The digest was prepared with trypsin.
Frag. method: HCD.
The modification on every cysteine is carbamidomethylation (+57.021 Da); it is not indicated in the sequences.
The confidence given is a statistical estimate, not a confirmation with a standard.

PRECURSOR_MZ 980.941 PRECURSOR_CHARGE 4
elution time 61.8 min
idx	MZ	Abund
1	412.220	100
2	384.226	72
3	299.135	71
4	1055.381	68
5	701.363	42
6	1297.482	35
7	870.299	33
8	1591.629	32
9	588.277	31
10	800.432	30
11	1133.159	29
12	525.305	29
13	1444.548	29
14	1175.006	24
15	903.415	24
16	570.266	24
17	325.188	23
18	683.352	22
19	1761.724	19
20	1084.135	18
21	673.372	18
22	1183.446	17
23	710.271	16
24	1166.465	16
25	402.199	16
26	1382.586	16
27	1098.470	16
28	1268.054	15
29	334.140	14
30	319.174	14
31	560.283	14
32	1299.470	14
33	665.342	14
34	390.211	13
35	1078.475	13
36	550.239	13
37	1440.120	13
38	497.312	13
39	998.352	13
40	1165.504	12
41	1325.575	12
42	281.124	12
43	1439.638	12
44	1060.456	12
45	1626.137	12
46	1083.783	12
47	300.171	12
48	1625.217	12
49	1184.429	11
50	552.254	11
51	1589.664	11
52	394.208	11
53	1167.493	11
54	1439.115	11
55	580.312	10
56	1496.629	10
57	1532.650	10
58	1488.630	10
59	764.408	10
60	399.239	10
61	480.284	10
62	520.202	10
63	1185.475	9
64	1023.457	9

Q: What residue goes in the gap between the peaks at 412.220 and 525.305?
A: Measured gap 113.085 versus residue mass 113.084: a match to leucine or isoleucine (L/I).

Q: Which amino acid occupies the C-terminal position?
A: Arginine (R)

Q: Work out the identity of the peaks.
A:
| m/z | ion |
|---|---|
| 319.17 | y3 +GSR |
| 390.21 | y4 +A |
| 550.24 | y5 +C |
| 710.27 | y6 +C |
| 870.30 | y7 +C |
| 998.35 | y8 +Q |
| 1055.38 | y9 +G |
| 1183.45 | y10 +Q |
| 1297.48 | y11 +N |
| 1444.55 | y12 +F |
| 1591.63 | y13 +F |
| 1761.72 | y15 +GL |
| 1175.01 | y20^2+ |
| 1268.05 | y22^2+ +SV |
| 1325.58 | y23^2+ +D |
| 1382.59 | y24^2+ +N |
| 1439.12 | y25^2+ +L |
| 1496.63 | y26^2+ +D |
| 1589.66 | y28^2+ +DA |
| 1625.22 | y29^2+ +A |
| 1083.78 | y29^3+ |
| 299.14 | b3 +SPN |
| 412.22 | b4 +I |
| 525.31 | b5 +I |
| 1166.47 | y20-17^2+ |
| 281.12 | b3-18 |
| 394.21 | b4-18 |
| 384.23 | a4 |
| 497.31 | a5 |
| 325.19 | internal-PNI |
| 334.14 | internal-FAD |

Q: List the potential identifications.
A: SPNIIFADADLNDSVHQANHGLFFNQGQCCCAGSR
Conf.: 99%
Close rivals: none close

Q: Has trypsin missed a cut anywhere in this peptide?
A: No.